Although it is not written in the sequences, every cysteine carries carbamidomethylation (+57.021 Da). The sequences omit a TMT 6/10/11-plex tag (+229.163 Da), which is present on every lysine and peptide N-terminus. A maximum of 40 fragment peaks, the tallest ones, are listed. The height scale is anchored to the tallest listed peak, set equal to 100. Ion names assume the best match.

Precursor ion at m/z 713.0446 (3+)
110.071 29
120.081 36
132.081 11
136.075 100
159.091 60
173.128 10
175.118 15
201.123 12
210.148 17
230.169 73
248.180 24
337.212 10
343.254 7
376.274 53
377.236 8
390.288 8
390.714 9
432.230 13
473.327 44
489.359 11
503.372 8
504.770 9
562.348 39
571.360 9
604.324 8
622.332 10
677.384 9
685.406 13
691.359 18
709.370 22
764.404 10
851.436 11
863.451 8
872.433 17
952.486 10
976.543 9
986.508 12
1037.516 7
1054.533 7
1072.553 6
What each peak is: 136.075 -> immonium Y, 159.091 -> immonium W, 173.128 -> int(LS-CO), 201.123 -> int(LS), 230.169 -> cleaved tag, 376.274 -> y1, 562.348 -> y2, 604.324 -> b4-H2O, 622.332 -> b4, 677.384 -> y3, 691.359 -> b5-H2O, 709.370 -> b5, 764.404 -> y4, 851.436 -> y5, 872.433 -> b6, 952.486 -> y6, 1054.533 -> b8-H2O, 1072.553 -> b8
Interpretation: YAASSYLSLTSSDWK
Confidence: firm
Close rivals: none
PTMs: only the fixed ones
Calculated mass: 2136.1145 Da
Mass error: -1.2 ppm
Bonds covered: 10 of 14
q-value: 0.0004
Precursor neutral mass: 2136.112 Da
Order not fixed by the main ion series: Y1-S4, L7-S8

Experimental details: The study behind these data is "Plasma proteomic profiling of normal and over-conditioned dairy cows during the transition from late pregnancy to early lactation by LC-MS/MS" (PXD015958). Source organism: Bos taurus. The study asks how the plasma proteome of dairy cows changes during the transition from late pregnancy to early lactation, and whether it differs between over-conditioned (high body condition score) and normal cows. Plasma from 5 cows per group at days -49, +7 and +21 relative to calving was measured by TMT 10plex quantitative proteomics, with a pooled internal standard in each plex. Experimental condition: strain: Holstein; material: blood plasma. Digested with trypsin. Mass spectrometer: Q Exactive Plus.